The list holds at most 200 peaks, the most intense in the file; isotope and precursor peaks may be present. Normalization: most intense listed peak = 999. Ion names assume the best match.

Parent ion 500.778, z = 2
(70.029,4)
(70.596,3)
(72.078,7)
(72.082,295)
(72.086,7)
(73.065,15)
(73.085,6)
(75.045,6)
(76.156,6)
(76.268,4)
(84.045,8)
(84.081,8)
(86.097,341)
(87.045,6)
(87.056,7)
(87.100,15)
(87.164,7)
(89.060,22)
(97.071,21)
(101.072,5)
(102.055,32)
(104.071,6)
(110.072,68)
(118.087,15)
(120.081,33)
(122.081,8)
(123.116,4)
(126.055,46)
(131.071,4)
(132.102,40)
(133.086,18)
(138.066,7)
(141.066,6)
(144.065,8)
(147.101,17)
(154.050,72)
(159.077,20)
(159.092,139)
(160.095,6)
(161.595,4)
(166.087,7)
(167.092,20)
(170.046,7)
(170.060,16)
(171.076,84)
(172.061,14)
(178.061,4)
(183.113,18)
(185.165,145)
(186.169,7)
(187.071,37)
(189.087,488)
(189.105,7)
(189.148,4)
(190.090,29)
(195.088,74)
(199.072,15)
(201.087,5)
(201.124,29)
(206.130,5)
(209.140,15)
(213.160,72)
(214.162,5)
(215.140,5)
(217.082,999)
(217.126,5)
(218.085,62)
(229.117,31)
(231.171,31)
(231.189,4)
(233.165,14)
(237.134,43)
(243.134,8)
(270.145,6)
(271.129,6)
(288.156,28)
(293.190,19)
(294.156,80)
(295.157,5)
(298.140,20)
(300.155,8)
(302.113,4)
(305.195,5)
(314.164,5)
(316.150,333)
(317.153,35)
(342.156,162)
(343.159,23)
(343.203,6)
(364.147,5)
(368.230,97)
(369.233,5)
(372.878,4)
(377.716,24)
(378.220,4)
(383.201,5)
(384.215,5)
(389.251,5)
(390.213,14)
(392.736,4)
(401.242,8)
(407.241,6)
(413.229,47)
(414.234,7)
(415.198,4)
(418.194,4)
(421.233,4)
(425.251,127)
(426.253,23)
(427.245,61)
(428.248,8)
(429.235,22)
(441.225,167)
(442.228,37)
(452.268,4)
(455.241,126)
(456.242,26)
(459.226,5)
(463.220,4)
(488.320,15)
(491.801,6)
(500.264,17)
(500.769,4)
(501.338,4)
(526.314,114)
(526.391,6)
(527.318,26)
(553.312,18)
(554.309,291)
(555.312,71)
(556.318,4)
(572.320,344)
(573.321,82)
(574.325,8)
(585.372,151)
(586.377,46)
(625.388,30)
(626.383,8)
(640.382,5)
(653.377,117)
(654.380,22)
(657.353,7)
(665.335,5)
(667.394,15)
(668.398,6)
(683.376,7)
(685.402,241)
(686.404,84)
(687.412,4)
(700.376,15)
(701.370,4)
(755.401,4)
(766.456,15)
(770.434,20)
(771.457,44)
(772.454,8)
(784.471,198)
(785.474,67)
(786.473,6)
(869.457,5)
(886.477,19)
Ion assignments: 132.10: y1 +L, 231.17: y2 +V, 368.23: y3 +H, 425.25: y4 +G, 572.32: y5 +F, 685.40: y6 +I, 343.20: y6++, 784.47: y7 +V, 392.74: y7++, 217.08: b2 +SE, 316.15: b3 +V, 429.24: b4 +I, 869.46: b8, 213.16: y2-H2O, 407.24: y4-H2O, 199.07: b2-H2O, 298.14: b3-H2O, 189.09: a2, 288.16: a3, 401.24: a4, 167.09: int GH-CO, 195.09: int GH, 201.12: int EV-CO, 209.14: int HV-CO, 229.12: int EV, 237.13: int HV, 294.16: int GHV, 342.16: int FGH, 441.23: int FGHV, 455.24: int IFGH, 72.08: imm V, 84.05: imm E-H2O, 86.10: imm L/I, 102.06: imm E, 110.07: imm H, 120.08: imm F, 73.09: imm V isotope, 87.10: imm L/I isotope, 190.09: a2 isotope, 214.16: y2-H2O isotope, 218.09: b2 isotope, 295.16: int GHV isotope, 317.15: b3 isotope, 343.16: int FGH isotope, 369.23: y3 isotope, 426.25: y4 isotope, 442.23: int FGHV isotope, 456.24: int IFGH isotope, 573.32: y5 isotope, 574.33: y5 2nd isotope, 686.40: y6 isotope, 687.41: y6 2nd isotope, 785.47: y7 isotope, 786.47: y7 2nd isotope
Putative IDs: {"SEVIFGHVL": "99%"}
Matched intensity: 69% | Bonds covered: 7 of 8 | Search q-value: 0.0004 | Observed mass: 999.541 Da | Residues the ladder does not order: S1-E2

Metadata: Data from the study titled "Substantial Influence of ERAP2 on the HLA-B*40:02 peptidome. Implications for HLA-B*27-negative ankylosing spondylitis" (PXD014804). Taxon: Homo sapiens. Sample conditions: strain: HMy2.C1R transfected with HLA-B*40:02; material: B lymphoblastoid cells; extract: HLA class I-bound peptides (W6/32 immunoaffinity, acid elution). The peptides were measured without protease digestion. The instrument in this experiment was Q Exactive; ions were fragmented by HCD.